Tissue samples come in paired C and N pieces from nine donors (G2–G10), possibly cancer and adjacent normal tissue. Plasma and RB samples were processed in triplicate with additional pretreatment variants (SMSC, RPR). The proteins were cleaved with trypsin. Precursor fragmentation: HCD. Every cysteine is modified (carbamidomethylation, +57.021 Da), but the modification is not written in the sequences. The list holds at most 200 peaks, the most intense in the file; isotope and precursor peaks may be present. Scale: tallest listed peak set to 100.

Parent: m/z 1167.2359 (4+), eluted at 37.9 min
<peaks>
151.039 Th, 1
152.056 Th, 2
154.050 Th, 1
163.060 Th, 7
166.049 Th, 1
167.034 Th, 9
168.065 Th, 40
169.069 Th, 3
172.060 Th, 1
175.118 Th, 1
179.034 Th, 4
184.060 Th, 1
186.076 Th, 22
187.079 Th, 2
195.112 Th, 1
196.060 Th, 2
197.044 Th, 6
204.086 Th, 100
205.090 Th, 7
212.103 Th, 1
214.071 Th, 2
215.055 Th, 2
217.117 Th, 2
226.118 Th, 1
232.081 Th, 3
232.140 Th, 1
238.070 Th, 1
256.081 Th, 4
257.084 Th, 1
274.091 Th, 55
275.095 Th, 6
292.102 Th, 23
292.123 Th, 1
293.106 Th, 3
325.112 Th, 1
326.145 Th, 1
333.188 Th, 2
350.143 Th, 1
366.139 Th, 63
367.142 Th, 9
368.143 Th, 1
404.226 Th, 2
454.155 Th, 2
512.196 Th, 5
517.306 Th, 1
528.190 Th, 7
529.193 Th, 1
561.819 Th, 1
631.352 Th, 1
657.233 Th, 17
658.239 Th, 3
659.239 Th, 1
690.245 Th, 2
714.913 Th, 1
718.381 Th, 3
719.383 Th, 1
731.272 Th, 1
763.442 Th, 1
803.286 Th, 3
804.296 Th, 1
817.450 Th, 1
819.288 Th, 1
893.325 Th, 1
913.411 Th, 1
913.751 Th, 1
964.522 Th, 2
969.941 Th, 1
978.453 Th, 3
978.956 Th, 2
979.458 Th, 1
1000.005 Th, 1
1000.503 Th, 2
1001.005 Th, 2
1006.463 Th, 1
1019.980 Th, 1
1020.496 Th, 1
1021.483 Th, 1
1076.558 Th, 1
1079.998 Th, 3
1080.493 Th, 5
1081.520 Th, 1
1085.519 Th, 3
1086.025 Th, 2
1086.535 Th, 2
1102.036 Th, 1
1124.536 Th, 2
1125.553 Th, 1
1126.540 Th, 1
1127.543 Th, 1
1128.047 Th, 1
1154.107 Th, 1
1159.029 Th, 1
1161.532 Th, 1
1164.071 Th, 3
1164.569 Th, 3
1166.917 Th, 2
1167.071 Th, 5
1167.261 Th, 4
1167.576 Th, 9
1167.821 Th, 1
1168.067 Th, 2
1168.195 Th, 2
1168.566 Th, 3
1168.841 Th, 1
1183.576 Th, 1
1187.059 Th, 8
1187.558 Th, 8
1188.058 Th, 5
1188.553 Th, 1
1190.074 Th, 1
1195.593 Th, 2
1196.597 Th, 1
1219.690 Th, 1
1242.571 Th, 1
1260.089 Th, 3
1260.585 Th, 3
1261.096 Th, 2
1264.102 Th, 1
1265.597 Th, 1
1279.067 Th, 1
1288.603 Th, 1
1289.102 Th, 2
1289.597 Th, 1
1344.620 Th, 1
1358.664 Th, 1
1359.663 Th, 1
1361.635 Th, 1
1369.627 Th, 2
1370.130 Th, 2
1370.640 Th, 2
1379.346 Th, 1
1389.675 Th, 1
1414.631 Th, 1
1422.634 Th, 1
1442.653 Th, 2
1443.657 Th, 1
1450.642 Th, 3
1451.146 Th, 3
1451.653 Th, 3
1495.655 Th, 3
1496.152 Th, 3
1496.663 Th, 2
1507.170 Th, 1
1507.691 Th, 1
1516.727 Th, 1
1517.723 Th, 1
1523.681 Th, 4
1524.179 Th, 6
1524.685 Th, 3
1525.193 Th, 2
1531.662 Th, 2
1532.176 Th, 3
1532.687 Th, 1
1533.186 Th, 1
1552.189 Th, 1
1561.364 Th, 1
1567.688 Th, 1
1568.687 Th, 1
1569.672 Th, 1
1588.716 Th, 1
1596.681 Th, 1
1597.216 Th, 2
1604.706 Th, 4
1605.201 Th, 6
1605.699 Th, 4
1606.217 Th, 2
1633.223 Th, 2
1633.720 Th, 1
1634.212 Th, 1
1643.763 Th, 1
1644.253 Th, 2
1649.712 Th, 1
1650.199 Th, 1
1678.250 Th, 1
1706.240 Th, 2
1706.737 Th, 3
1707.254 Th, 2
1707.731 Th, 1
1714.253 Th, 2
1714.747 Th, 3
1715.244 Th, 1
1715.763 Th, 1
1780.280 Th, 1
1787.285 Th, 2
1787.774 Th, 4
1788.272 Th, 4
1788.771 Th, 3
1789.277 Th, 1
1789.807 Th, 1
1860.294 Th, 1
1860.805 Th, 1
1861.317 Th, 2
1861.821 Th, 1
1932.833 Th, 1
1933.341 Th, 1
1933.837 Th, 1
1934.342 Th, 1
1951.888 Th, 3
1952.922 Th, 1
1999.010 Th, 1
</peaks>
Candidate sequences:
  ITPNNNGTYACFVSNLATGR carrying about 2496 Da of N-glycan of unsettled composition, probability 90%
Assignments: 168.07 = HexNAc-2H2O oxonium, 169.07 = HexNAc-2H2O oxonium 13C, 175.12 = y1, 186.08 = HexNAc-H2O oxonium, 187.08 = HexNAc-H2O oxonium 13C, 204.09 = HexNAc oxonium, 205.09 = HexNAc oxonium 13C, 212.10 = internal PN, 232.14 = y2, 274.09 = NeuAc-H2O oxonium, 275.10 = NeuAc-H2O oxonium 13C, 292.10 = NeuAc oxonium, 293.11 = NeuAc oxonium 13C, 326.15 = internal PNN, 333.19 = y3, 366.14 = HexHexNAc oxonium, 367.14 = HexHexNAc oxonium 13C, 368.14 = HexHexNAc oxonium 13C2, 404.23 = y4, 517.31 = y5, 528.19 = Hex2HexNAc oxonium, 529.19 = Hex2HexNAc oxonium 13C, 631.35 = y6, 657.23 = HexHexNAcNeuAc oxonium, 658.24 = HexHexNAcNeuAc oxonium 13C, 659.24 = HexHexNAcNeuAc oxonium 13C2, 718.38 = y7, 719.38 = y7 13C, 817.45 = y8, 964.52 = y9, 978.45 = y18^2, 978.96 = y18^2 13C, 979.46 = y18^2 13C2, 1085.52 = Y0^2, 1086.03 = Y0^2 13C, 1086.54 = Y0^2 13C2, 1124.54 = y10, 1187.06 = Y1^2, 1187.56 = Y1^2 13C, 1188.06 = Y1^2 13C2, 1188.55 = Y1^2 13C3, 1195.59 = y11, 1196.60 = y11 13C, 1288.60 = Y2^2, 1289.10 = Y2^2 13C, 1289.60 = Y2^2 13C2, 1358.66 = y12, 1359.66 = y12 13C, 1369.63 = Y3^2, 1370.13 = Y3^2 13C, 1370.64 = Y3^2 13C2, 1442.65 = y13-NH3, 1443.66 = y13-NH3 13C, 1450.64 = Y4^2, 1451.15 = Y4^2 13C, 1451.65 = Y4^2 13C2, 1516.73 = y14, 1517.72 = y14 13C, 1531.66 = Y5^2, 1532.18 = Y5^2 13C, 1532.69 = Y5^2 13C2, 1533.19 = Y5^2 13C3